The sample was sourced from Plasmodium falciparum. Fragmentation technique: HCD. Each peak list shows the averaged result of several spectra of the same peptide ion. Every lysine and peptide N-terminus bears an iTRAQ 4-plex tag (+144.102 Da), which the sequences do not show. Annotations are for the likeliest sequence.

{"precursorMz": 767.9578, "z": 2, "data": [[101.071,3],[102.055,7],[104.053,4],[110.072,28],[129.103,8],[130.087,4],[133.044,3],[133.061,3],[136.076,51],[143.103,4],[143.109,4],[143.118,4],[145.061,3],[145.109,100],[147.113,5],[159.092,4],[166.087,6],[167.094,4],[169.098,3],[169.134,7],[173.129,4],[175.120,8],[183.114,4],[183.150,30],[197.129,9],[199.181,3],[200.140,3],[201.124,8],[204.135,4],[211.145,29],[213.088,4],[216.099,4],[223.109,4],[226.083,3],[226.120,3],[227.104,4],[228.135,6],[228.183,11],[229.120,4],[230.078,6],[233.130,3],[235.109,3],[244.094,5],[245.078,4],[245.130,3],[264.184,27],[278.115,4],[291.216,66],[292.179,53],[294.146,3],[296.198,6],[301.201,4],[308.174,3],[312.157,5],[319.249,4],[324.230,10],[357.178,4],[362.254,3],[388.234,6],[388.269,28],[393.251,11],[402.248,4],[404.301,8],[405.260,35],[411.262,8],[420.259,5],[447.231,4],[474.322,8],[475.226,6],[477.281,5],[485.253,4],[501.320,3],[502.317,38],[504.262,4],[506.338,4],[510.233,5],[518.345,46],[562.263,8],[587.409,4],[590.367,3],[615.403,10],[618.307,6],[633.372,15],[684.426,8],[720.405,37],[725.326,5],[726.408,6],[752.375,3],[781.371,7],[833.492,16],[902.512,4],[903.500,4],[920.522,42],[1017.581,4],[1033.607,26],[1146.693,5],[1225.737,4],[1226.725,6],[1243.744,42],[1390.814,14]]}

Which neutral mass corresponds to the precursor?
1533.901 Da = 2 × (m/z − 1.00728).

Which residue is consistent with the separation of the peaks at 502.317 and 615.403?
Observed difference: 113.086. Matching residue: leucine or isoleucine (L/I). Residue mass: 113.084.

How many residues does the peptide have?
Peptide length = 11 residues.

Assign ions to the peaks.
145.109 whole tag | 173.129 internal IS-CO | 183.114 internal IS-H2O | 183.150 internal PI-CO | 200.140 internal LN-CO | 201.124 internal IS | 211.145 internal PI | 228.135 internal LN | 229.120 internal DL | 264.184 a1 | 291.216 y1 | 292.179 b1 | 324.230 internal PII | 388.234 y2-NH3 | 405.260 y2 | 411.262 internal PIIS | 474.322 a3 | 501.320 y3-NH3 | 502.317 b3 | 518.345 y3 | 587.409 a4 | 615.403 b4 | 633.372 y4 | 684.426 b5-H2O | 720.405 y5 | 833.492 y6 | 902.512 y7-H2O | 903.500 y7-NH3 | 920.522 y7 | 1017.581 b8 | 1033.607 y8 | 1146.693 y9 | 1225.737 y10-H2O | 1226.725 y10-H2O iso1 | 1243.744 y10

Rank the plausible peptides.
#1 FPIISISDLNK [99%]

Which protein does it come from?
Falcilysin (FLN, Q76NL8), residues 640 to 650.

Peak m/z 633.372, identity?
Peak m/z 633.372 -> y4: the last 4 residues (DLNK), charge 1+.

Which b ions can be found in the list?
b1, b3, b4 and b8.